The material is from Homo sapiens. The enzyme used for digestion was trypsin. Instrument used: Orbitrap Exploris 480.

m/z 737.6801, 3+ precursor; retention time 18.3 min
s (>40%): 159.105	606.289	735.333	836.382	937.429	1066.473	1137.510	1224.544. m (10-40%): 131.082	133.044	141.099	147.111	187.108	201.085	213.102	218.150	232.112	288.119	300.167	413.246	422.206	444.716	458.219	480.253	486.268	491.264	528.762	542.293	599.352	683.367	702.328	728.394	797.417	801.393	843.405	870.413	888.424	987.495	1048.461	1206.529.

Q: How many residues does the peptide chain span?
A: Length: 20 residues.

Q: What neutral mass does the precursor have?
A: 2210.018 Da; that is (m/z − 1.00728) times 3.

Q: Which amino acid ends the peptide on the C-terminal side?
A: Lysine (K).

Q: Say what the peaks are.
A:
| m/z | ion |
|---|---|
| 147.111 | y1 +K |
| 218.150 | y2 +A |
| 491.264 | y4 +C(cam)I |
| 606.289 | y5 +D |
| 735.333 | y6 +E |
| 836.382 | y7 +T |
| 937.429 | y8 +T |
| 1066.473 | y9 +E |
| 1137.510 | y10 +A |
| 1224.544 | y11 +S |
| 486.268 | b5 |
| 599.352 | b6 +I |
| 728.394 | b7 +E |
| 888.424 | b8 +C(cam) |
| 444.716 | b8++ |
| 987.495 | b9 +V |
| 1048.461 | y9-H2O |
| 1206.529 | y11-H2O |
| 870.413 | b8-H2O |
| 528.762 | b10-H2O++ |
| 187.108 | SV internal |
| 288.119 | SAE internal |
| 133.044 | immonium C(cam) |

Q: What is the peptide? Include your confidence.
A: NSVGKIEC(cam)VSAETTEDC(cam)IAK
Confidence: 99%

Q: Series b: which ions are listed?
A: b5, b6, b7, b8 and b9.

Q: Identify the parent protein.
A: Serotransferrin (TF, P02787), residues 380 to 399.

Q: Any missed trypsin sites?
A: The peptide has 1, after K5.

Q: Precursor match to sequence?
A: Compared with the calculated m/z (737.6804), the error amounts to -0.5 ppm.